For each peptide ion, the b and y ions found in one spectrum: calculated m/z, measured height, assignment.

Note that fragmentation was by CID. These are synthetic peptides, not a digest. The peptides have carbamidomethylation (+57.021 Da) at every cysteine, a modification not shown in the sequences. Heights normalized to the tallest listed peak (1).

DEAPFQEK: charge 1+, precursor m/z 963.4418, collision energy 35
648.335  1.00 y(5)+
719.372  0.66 y(6)+
848.415  0.42 y(7)+
817.336  0.13 b(7)+
551.282  0.06 y(4)+
688.294  0.06 b(6)+
404.214  0.04 y(3)+
560.235  0.01 b(5)+
316.114  0.01 b(3)+
276.155  0.01 y(2)+
413.167  0.01 b(4)+

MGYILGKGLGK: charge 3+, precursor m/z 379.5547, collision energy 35
503.308  1.00 y(10)++
474.797  0.09 y(9)++
374.240  0.07 y(4)+
393.266  0.02 y(8)++
559.356  0.01 y(6)+
189.069  0.01 b(2)+
336.724  0.01 y(7)++
672.440  0.01 y(7)+
352.133  0.01 b(3)+
280.182  0.01 y(6)++
465.217  0.01 b(4)+
204.134  0.01 y(2)+
502.335  0.01 y(5)+
578.301  0.01 b(5)+
785.524  0.01 y(8)+
467.265  0.01 b(9)++
147.113  0.01 y(1)+
635.322  0.01 b(6)+
187.624  0.01 y(4)++
251.671  0.01 y(5)++
317.218  0.01 y(3)+
820.439  0.01 b(8)+
410.723  0.01 b(8)++
159.113  0.01 y(3)++

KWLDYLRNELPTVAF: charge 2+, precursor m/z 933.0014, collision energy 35
850.462  1.00 b(14)++
814.943  0.69 b(13)++
1331.711  0.50 b(10)+
534.292  0.20 y(5)+
1322.710  0.13 y(11)+
765.409  0.11 b(12)++
1218.627  0.08 b(9)+
666.359  0.08 b(10)++
543.293  0.07 b(4)+
819.440  0.06 b(6)+
776.419  0.05 y(7)+
647.376  0.04 y(6)+
1437.737  0.04 y(12)+
975.541  0.04 b(7)+
706.356  0.04 b(5)+
1550.821  0.04 y(13)+
1046.563  0.04 y(9)+
1159.647  0.04 y(10)+
714.885  0.04 b(11)++
719.372  0.03 y(12)++
890.462  0.03 y(8)+
1736.901  0.02 y(14)+
1089.584  0.02 b(8)+
428.266  0.02 b(3)+
775.914  0.01 y(13)++
580.327  0.01 y(10)++
336.192  0.01 y(3)+
315.182  0.01 b(2)+
1529.811  0.01 b(12)+
661.859  0.01 y(11)++
437.239  0.01 y(4)+
1628.880  0.01 b(13)+
1428.763  0.01 b(11)+
545.296  0.01 b(8)++
488.274  0.01 b(7)++

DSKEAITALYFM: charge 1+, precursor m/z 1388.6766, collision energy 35
1092.557  1.00 b(10)+
1239.626  0.96 b(11)+
929.480  0.52 y(8)+
929.494  0.52 b(9)+
816.410  0.21 b(8)+
1273.650  0.18 y(11)+
644.311  0.17 y(5)+
644.325  0.17 b(6)+
745.359  0.10 y(6)+
745.373  0.10 b(7)+
1186.618  0.04 y(10)+
531.241  0.04 b(5)+
460.190  0.02 y(3)+
460.204  0.02 b(4)+
1058.523  0.02 y(9)+
858.443  0.02 y(7)+
573.274  0.01 y(4)+

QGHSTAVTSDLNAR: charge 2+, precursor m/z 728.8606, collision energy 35
636.321  1.00 y(12)++
776.390  0.83 y(7)+
875.458  0.53 y(8)+
946.495  0.42 y(9)+
1134.575  0.39 y(11)+
473.283  0.34 y(4)+
675.342  0.33 y(6)+
1047.543  0.30 y(10)+
681.331  0.19 b(7)+
582.263  0.14 b(6)+
588.310  0.11 y(5)+
984.438  0.08 b(10)+
641.805  0.08 b(13)++
782.379  0.07 b(8)+
323.146  0.06 b(3)+
511.226  0.06 b(5)+
360.199  0.05 y(3)+
410.178  0.05 b(4)+
869.411  0.04 b(9)+
1271.634  0.03 y(12)+
246.156  0.03 y(2)+
1097.522  0.03 b(11)+
1282.602  0.02 b(13)+
1211.565  0.02 b(12)+
606.286  0.02 b(12)++
341.169  0.01 b(7)++
438.233  0.01 y(8)++
549.265  0.01 b(11)++
524.275  0.01 y(10)++
391.693  0.01 b(8)++
1328.655  0.01 y(13)+
435.209  0.01 b(9)++

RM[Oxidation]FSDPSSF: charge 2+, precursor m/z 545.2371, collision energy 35
653.271  1.00 b(5)+
437.203  0.77 y(4)+
837.356  0.71 b(7)+
924.388  0.62 b(8)+
462.698  0.46 b(8)++
253.118  0.40 y(2)+
166.086  0.18 y(1)+
419.182  0.11 b(7)++
538.244  0.09 b(4)+
375.666  0.06 b(6)++
750.324  0.06 b(6)+
451.212  0.05 b(3)+
304.144  0.04 b(2)+
639.262  0.03 y(6)+
786.330  0.03 y(7)+
340.150  0.02 y(3)+
552.230  0.02 y(5)+
327.139  0.01 b(5)++
933.366  0.01 y(8)+

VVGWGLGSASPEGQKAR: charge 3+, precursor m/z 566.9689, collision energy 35
750.881  1.00 y(15)++
629.331  0.14 y(13)++
544.278  0.11 y(11)++
800.416  0.05 y(16)++
199.144  0.04 b(2)+
600.820  0.03 y(12)++
722.371  0.03 y(14)++
442.245  0.03 b(4)+
515.767  0.02 y(10)++
612.350  0.02 b(6)+
472.251  0.01 y(9)++
256.166  0.01 b(3)+
436.733  0.01 y(8)++
499.266  0.01 b(5)+
393.217  0.01 y(7)++
502.310  0.01 y(4)+
559.331  0.01 y(5)+
669.372  0.01 b(7)+
756.404  0.01 b(8)+
785.426  0.01 y(7)+
827.441  0.01 b(9)+
872.458  0.01 y(8)+
374.251  0.01 y(3)+
246.156  0.01 y(2)+
727.375  0.01 b(15)++
914.473  0.01 b(10)+
762.894  0.01 b(16)++
280.169  0.01 y(5)++
943.496  0.01 y(9)+
688.374  0.01 y(6)+
175.119  0.01 y(1)+
1087.549  0.01 y(11)+
251.658  0.01 y(4)++
1030.528  0.01 y(10)+
1140.568  0.01 b(12)+
1257.655  0.01 y(13)+

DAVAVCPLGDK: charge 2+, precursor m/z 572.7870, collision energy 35
689.329  1.00 y(6)+
859.434  0.89 y(8)+
788.397  0.54 y(7)+
479.755  0.48 y(9)++
456.245  0.46 b(5)+
357.177  0.33 b(4)+
286.140  0.33 b(3)+
529.298  0.19 y(5)+
616.276  0.13 b(6)+
187.071  0.09 b(2)+
826.413  0.06 b(8)+
319.161  0.06 y(3)+
883.434  0.05 b(9)+
958.503  0.04 y(9)+
430.221  0.03 y(8)++
998.461  0.03 b(10)+
262.140  0.02 y(2)+
345.168  0.02 y(6)++
515.273  0.01 y(10)++
432.245  0.01 y(4)+
713.329  0.01 b(7)+
1029.540  0.01 y(10)+
265.153  0.01 y(5)++

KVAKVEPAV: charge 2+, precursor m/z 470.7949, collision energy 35
412.255  1.00 b(8)++
812.488  0.82 y(8)+
713.419  0.74 y(7)+
655.414  0.40 b(6)+
286.176  0.37 y(3)+
526.371  0.15 b(5)+
415.219  0.10 y(4)+
299.208  0.09 b(3)+
823.504  0.09 b(8)+
189.123  0.07 y(2)+
376.737  0.07 b(7)++
427.303  0.06 b(4)+
642.382  0.06 y(6)+
228.171  0.06 b(2)+
357.213  0.05 y(7)++
752.466  0.02 b(7)+
514.287  0.01 y(5)+
406.747  0.01 y(8)++
328.211  0.01 b(6)++
321.695  0.01 y(6)++

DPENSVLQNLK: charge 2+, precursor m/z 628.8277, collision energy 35
571.314  1.00 y(10)++
915.526  0.27 y(8)+
342.130  0.26 b(3)+
615.382  0.18 y(5)+
714.451  0.18 y(6)+
543.205  0.15 b(5)+
458.267  0.13 y(8)++
1110.543  0.12 b(10)+
502.298  0.10 y(4)+
755.357  0.09 b(7)+
801.483  0.08 y(7)+
456.173  0.06 b(4)+
997.458  0.06 b(9)+
642.273  0.04 b(6)+
883.416  0.04 b(8)+
374.240  0.04 y(3)+
260.197  0.03 y(2)+
213.087  0.02 b(2)+
1044.568  0.02 y(9)+
401.245  0.01 y(7)++
308.195  0.01 y(5)++
1141.621  0.01 y(10)+

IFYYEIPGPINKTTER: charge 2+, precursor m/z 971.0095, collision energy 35
1112.606  1.00 y(10)+
716.329  0.12 b(5)+
1225.690  0.09 y(11)+
829.413  0.06 b(6)+
1015.553  0.05 y(9)+
556.807  0.05 y(10)++
840.933  0.04 y(14)++
1354.733  0.04 y(12)+
759.402  0.03 y(13)++
613.349  0.03 y(11)++
958.532  0.02 y(8)+
914.467  0.02 y(15)++
424.223  0.02 b(3)+
748.395  0.02 y(6)+
508.280  0.01 y(9)++
1517.796  0.01 y(13)+
587.286  0.01 b(4)+
506.257  0.01 y(4)+
1766.900  0.01 b(15)+
926.466  0.01 b(7)+
677.870  0.01 y(12)++
634.352  0.01 y(5)+
718.385  0.01 b(12)++
1680.859  0.01 y(14)+
1193.624  0.01 b(10)+
405.209  0.01 y(3)+
1536.810  0.01 b(13)+
861.479  0.01 y(7)+
479.769  0.01 y(8)++
1080.540  0.01 b(9)+
883.954  0.01 b(15)++
983.487  0.01 b(8)+
1637.857  0.01 b(14)+
1307.667  0.01 b(11)+
1435.762  0.01 b(12)+
819.432  0.01 b(14)++
304.162  0.01 y(2)+
1827.928  0.01 y(15)+

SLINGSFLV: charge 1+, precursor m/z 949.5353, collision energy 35
832.456  1.00 b(8)+
719.372  0.66 b(7)+
636.335  0.30 y(6)+
749.419  0.17 y(7)+
572.304  0.12 b(6)+
485.272  0.07 b(5)+
522.292  0.04 y(5)+
428.250  0.03 b(4)+
378.239  0.02 y(3)+
314.207  0.01 b(3)+
465.271  0.01 y(4)+

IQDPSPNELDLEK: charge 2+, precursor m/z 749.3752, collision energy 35
1141.573  1.00 y(10)+
1256.600  0.76 y(11)+
628.804  0.44 y(11)++
357.177  0.36 b(3)+
957.489  0.20 y(8)+
692.833  0.14 y(12)++
242.150  0.13 b(2)+
571.290  0.11 y(10)++
541.262  0.07 b(5)+
504.266  0.06 y(4)+
617.350  0.06 y(5)+
1044.521  0.06 y(9)+
1109.511  0.05 b(10)+
389.239  0.04 y(3)+
994.484  0.04 b(9)+
881.400  0.04 b(8)+
1351.638  0.04 b(12)+
522.764  0.02 y(9)++
860.436  0.02 y(7)+
1222.595  0.01 b(11)+
276.155  0.01 y(2)+
479.248  0.01 y(8)++
454.230  0.01 b(4)+
638.314  0.01 b(6)+
373.700  0.01 y(6)++
430.722  0.01 y(7)++
1384.659  0.01 y(12)+
752.357  0.01 b(7)+

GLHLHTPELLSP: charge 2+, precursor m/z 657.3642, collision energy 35
599.833  1.00 b(11)++
556.317  0.20 b(10)++
1111.626  0.20 b(10)+
1198.658  0.04 b(11)+
998.542  0.04 b(9)+
203.103  0.03 y(2)+
499.775  0.02 b(9)++
885.458  0.01 b(8)+
572.311  0.01 y(10)++
558.313  0.01 y(5)+
558.315  0.01 b(5)+
756.414  0.01 y(7)+
756.415  0.01 b(7)+
1006.557  0.01 y(9)+
893.473  0.01 y(8)+
421.256  0.01 b(4)+
429.271  0.01 y(4)+
316.187  0.01 y(3)+
308.172  0.01 b(3)+
1143.616  0.01 y(10)+
659.362  0.01 b(6)+